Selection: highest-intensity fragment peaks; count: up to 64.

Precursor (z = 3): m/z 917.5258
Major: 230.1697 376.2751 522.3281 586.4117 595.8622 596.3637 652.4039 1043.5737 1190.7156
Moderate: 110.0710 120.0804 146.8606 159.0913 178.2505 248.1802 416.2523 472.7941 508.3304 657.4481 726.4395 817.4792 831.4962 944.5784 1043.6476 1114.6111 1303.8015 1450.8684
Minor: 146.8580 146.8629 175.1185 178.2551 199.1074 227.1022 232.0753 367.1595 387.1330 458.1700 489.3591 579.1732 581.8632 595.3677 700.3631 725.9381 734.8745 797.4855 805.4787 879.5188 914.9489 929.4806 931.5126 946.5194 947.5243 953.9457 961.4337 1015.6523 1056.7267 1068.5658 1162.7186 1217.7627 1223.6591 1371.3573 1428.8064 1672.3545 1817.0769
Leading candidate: (+229.16)-K(+229.16)EDLVFIFWAPEC(+57.02)APLK(+229.16)
Confidence: 99%
Modifications: a TMT 6/10/11-plex tag on the N-terminus, a TMT 6/10/11-plex tag on K1, carbamidomethylation on C13 and a TMT 6/10/11-plex tag on K17; Calculated monoisotopic mass: 2749.5486 Da; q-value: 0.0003; Species: Bos taurus; Precursor neutral mass: 2749.556 Da
Labelled peaks: [(120.08, "F immonium"), (159.09, "W immonium"), (199.11, "int(PE-CO)"), (227.10, "int(PE)"), (230.17, "intact tag"), (232.08, "int(C(+57.02)A)"), (376.28, "y1+"), (387.13, "int(PEC(+57.02))"), (416.25, "b3++"), (458.17, "int(APEC(+57.02))"), (472.79, "b4++"), (489.36, "y2+"), (522.33, "b5++"), (586.41, "y3+"), (595.86, "b6++"), (596.36, "b6++ iso1"), (652.40, "b7++"), (657.45, "y4+"), (725.94, "b8++"), (726.44, "b8++ iso1"), (817.48, "y5+"), (831.50, "b3+"), (944.58, "b4+"), (946.52, "y6+"), (947.52, "y6+ iso1"), (1015.65, "a5+"), (1043.57, "y7+"), (1043.65, "b5+"), (1114.61, "y8+"), (1162.72, "a6+"), (1190.72, "b6+"), (1303.80, "b7+"), (1450.87, "b8+")]

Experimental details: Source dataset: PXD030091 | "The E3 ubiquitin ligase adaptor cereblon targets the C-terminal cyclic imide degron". Species listed for the study: Homo sapiens and Bos taurus. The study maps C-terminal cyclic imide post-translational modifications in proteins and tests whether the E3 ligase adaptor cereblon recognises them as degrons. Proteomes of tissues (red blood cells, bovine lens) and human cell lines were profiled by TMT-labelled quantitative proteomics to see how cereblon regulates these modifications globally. Sample conditions: material: eye lens; extract: tryptic peptides, high-pH reversed-phase fraction; fraction: 4. Proteins were proteolysed with trypsin. Fragment spectra were generated by HCD and measured on Orbitrap Fusion Lumos.